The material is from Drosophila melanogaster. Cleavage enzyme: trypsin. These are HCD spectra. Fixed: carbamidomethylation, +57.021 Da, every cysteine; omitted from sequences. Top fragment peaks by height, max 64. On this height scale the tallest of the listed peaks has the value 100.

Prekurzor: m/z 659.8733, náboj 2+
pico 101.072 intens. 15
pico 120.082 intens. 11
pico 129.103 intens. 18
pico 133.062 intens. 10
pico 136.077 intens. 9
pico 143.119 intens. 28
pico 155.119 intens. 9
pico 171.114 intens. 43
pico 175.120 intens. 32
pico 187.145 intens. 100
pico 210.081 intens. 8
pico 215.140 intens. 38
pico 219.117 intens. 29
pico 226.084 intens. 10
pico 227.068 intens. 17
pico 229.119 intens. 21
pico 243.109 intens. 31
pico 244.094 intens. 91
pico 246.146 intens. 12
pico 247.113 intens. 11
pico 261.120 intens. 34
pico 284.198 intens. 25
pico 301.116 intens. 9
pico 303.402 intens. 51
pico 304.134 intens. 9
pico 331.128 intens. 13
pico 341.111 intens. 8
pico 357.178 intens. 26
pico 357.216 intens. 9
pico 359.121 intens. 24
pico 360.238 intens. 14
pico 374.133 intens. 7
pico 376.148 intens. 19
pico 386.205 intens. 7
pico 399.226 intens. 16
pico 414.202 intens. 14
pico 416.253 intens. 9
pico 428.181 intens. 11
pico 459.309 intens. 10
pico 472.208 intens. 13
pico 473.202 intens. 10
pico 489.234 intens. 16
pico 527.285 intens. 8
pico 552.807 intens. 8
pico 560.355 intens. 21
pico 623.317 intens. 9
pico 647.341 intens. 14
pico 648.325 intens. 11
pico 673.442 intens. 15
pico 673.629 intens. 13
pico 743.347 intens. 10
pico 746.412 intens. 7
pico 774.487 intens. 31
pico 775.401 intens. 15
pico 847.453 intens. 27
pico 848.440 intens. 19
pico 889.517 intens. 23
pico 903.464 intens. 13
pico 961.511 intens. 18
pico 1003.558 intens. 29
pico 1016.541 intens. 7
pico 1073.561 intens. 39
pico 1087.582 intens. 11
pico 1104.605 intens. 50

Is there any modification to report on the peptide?
No modification to report.

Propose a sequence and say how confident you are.
TLTNDTLTVGKR
Match probability: 0.99

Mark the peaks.
187.145 = a2, 1104.605 = y10, 215.140 = b2, 175.120 = y1, 774.487 = y7, 1003.558 = y9, 889.517 = y8, 560.355 = y5, 673.442 = y6, 360.238 = y3, 331.128 = internal-TND, 1087.582 = y10-NH3, 459.309 = y4, 552.807 = y10(2+), 1016.541 = b10

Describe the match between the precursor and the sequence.
Error in ppm: +5.2 (calculated m/z 659.8699).

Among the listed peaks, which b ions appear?
b2 and b10.

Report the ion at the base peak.
It is a2 at m/z 187.145: the first 2 residues (TL), charge 1+, minus CO.